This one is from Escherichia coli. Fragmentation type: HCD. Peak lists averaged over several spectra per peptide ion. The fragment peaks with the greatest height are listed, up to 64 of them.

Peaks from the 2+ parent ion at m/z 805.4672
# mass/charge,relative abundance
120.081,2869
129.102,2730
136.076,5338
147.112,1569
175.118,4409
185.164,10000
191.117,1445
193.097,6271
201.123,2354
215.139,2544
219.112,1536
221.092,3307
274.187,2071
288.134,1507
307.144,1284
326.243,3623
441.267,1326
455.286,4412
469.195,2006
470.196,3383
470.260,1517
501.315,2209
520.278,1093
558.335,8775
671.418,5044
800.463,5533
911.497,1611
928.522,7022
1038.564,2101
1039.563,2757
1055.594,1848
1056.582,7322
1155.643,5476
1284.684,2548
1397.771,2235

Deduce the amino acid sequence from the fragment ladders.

In neutral form, the 2+ precursor at m/z 805.4672 has a mass of 1608.920 Da.

y series (read from the C-terminus; start 19.018, water plus a proton):
y1 175.118: +156.100 = R
y2 274.187: +99.069 = V
y(n) 501.315: +227.128 = possibly A + R, or L/I + N, or Q + V (order not shown)
y(n) 558.335: +57.020 = G
y(n) 671.418: +113.083 = L/I
y(n) 800.463: +129.045 = tentatively E
y(n) 928.522: +128.059 = Q
y(n) 1056.582: +128.060 = Q
y(n) 1155.643: +99.061 = V
y(n) 1284.684: +129.041 = E
y(n) 1397.771: +113.087 = L/I
Step from the last y ion to MH+: 212.16 = possibly L/I + V (order not shown)

b series read N-terminus first; origin at a proton (1.007):
b(n) 326.243: +325.236 = an unread stretch
b(n) 455.286: +129.043 = E

That gives <212.16>LEVQQ<129.045>LG<227.128>VR; these steps do not settle the rest. L is written for L/I.

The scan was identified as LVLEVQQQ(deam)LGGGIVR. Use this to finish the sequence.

LV accounts for the 212.16 gap (calc. 212.152).
Q(deam) accounts for the 129.045 gap (calc. 129.043).
GGI accounts for the 227.128 gap (calc. 227.127).
Its calculated mass is 1608.920 Da, and the precursor gives 1608.920.

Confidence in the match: almost certain
Peaks accounted for: y1 (175.118); y2 (274.187); y5 (501.315); y6 (558.335); y7 (671.418); y8 (800.463); y9 (928.522); y10 (1056.582); y11 (1155.643); y12 (1284.684); y13 (1397.771); b3 (326.243); b4 (455.286); y9-NH3 (911.497); y10-NH3 (1039.563); y10-NH3(2+) (520.278); a2 (185.164); internal VLEV (441.267); internal LEVQ (470.260)